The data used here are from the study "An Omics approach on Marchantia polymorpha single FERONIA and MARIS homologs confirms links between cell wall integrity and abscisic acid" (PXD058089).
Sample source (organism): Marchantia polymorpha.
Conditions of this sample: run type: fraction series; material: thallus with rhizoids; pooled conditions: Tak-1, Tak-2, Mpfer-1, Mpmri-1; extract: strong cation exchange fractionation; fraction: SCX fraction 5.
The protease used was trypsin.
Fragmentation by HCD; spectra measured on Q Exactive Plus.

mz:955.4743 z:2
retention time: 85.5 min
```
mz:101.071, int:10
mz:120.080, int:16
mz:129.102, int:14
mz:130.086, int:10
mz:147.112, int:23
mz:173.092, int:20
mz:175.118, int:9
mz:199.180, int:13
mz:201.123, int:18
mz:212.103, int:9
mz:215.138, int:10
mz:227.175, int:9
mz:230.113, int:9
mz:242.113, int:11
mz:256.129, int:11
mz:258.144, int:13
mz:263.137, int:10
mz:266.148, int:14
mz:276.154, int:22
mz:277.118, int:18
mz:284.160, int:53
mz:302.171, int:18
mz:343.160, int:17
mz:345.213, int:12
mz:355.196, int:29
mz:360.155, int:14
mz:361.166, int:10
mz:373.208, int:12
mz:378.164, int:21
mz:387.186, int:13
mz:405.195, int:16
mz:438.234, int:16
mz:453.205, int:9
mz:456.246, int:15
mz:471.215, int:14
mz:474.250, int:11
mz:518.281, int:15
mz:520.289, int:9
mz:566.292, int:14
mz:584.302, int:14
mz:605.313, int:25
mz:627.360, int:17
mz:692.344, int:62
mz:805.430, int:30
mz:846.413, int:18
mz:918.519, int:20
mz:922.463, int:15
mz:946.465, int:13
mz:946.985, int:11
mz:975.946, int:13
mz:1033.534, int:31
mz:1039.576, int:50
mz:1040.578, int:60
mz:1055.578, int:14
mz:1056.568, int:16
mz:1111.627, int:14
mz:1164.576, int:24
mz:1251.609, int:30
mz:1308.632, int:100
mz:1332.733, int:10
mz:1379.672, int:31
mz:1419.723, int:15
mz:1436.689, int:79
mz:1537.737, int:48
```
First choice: LSTATGAGSMDLLSSLEEK (99%)
Calculated mass: 1908.9350 Da; Mass error: -0.5 ppm; Explained intensity: 66%; Bond coverage: 17 of 18; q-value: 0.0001; Protein's organism: Marchantia polymorpha; Observed mass: 1908.934 Da
Fragment annotation: 147.112 y1 +K, 276.154 y2 +E, 405.195 y3 +E, 518.281 y4 +L, 605.313 y5 +S, 692.344 y6 +S, 805.430 y7 +L, 918.519 y8 +L, 1033.534 y9 +D, 1164.576 y10 +M, 1251.609 y11 +S, 1308.632 y12 +G, 1379.672 y13 +A, 1436.689 y14 +G, 1537.737 y15 +T, 201.123 b2 +LS, 302.171 b3 +T, 373.208 b4 +A, 474.250 b5 +T, 129.102 y1-18, 130.086 y1-17, 258.144 y2-18, 387.186 y3-18, 846.413 y17-18^2, 284.160 b3-18, 355.196 b4-18, 456.246 b5-18, 584.302 b7-18, 345.213 a4, 946.465 prec-18^2, 173.092 int(TA), 199.180 int(LL-28), 212.103 int(ATG-18), 227.175 int(LL), 230.113 int(ATG), 360.155 int(MDL)